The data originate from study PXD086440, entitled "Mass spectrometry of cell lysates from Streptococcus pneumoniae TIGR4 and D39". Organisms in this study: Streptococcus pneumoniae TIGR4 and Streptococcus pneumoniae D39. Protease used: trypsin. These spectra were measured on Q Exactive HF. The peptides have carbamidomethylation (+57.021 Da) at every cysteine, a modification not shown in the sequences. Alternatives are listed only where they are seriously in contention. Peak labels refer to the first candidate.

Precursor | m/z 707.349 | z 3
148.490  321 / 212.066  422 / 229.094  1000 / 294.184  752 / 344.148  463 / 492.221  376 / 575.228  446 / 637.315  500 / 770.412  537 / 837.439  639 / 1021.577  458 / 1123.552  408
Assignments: 294.18 (y2), 637.32 (y5), 837.44 (y7), 229.09 (b2), 212.07 (b2-NH3), 344.15 (int. VED)
Leading candidate: NNAPTEWNATAITVVEDFK - weak, 60% / anything else - weak, 40%
Observed mass: 2119.025 Da